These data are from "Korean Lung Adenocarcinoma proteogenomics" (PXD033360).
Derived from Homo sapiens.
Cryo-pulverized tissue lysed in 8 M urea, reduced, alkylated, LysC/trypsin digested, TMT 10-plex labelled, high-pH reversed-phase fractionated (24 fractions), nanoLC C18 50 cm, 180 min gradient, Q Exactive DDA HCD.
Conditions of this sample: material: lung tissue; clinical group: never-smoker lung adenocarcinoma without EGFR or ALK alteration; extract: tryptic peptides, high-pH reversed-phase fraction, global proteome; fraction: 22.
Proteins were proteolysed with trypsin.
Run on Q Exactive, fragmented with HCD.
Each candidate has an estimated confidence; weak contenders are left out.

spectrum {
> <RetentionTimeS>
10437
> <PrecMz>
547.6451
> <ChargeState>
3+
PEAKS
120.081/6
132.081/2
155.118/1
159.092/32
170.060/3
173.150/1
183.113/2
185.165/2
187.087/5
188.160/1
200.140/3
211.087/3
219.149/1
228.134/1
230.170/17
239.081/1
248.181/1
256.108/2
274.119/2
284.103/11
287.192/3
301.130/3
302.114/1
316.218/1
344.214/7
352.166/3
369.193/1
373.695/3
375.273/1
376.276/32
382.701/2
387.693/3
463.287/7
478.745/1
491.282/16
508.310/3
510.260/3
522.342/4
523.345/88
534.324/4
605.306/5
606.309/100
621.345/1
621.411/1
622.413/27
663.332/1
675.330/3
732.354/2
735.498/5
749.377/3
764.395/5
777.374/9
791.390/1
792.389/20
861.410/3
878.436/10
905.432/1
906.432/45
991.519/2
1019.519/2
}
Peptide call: [+229.1629]-GGFDWNLVFK[+229.1629], 0.99
Modifications: a TMT 6/10/11-plex tag on the N-terminus and a TMT 6/10/11-plex tag on K10 | Molecular formula: C74[13C]8H119N15[15N]2O18 | Matched intensity: 82% | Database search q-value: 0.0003 | Protein: Polypeptide N-acetylgalactosaminyltransferase 2 (GALNT2, Q10471) | Location: 272-281 | Taxon: Homo sapiens | Neutral mass: 1639.913 Da
Fragment matches:
| m/z | ion |
|---|---|
| 120.081 | immonium F |
| 159.092 | immonium W |
| 200.140 | NL-CO internal |
| 228.134 | NL internal |
| 230.170 | whole tag |
| 274.119 | DW-CO internal |
| 287.192 | b1+ |
| 301.130 | WN internal |
| 302.114 | DW internal |
| 316.218 | a2+ |
| 344.214 | b2+ |
| 376.276 | y1+ |
| 463.287 | a3+ |
| 491.282 | b3+ |
| 523.345 | y2+ |
| 606.309 | b4+ |
| 622.413 | y3+ |
| 735.498 | y4+ |
| 764.395 | a5+ |
| 792.389 | b5+ |
| 878.436 | a6+ |
| 906.432 | b6+ |
| 991.519 | a7+ |
| 1019.519 | b7+ |